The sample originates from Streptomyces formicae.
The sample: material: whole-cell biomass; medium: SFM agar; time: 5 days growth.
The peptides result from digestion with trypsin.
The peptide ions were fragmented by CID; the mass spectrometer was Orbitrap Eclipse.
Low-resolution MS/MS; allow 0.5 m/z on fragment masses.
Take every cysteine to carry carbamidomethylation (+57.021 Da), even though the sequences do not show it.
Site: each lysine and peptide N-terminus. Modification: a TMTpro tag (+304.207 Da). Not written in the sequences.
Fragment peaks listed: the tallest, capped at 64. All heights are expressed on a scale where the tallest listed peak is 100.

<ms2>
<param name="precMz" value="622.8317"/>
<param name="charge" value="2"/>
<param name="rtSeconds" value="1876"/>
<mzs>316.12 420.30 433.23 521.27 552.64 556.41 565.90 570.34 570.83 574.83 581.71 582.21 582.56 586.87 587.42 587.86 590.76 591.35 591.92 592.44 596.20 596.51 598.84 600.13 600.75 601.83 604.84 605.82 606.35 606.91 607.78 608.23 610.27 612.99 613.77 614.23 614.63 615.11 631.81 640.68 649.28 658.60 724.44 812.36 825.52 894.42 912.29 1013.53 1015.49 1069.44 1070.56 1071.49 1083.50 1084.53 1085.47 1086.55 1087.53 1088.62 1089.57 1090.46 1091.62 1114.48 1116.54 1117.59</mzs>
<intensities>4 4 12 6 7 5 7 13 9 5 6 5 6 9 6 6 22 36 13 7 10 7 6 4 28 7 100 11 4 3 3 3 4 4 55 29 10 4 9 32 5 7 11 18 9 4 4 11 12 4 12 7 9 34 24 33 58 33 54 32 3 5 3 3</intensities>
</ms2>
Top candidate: QYQTSTGR
Confidence in the match: 0.99
Other contenders: -
Modifications: only the fixed ones
Calculated monoisotopic mass: 1243.6482 Da
Precursor mass error: +0.6 ppm
Intensity explained: 18%
Bonds covered: 6 of 7
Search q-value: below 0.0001
Species: Streptomyces formicae
Neutral mass: 1243.649 Da
Residues whose order the peaks leave open: S5-T6
Fragment annotation: 613.77 (precursor-H2O++), 812.36 (y7+), 433.23 (b1+), 1070.56 (b7+), 724.44 (b3+), 1013.53 (b6+), 596.20 (b2+), 825.52 (b4+), 1071.49 (b7+ isotope), 521.27 (y5+), 649.28 (y6+), 894.42 (b5-H2O+), 420.30 (y4+)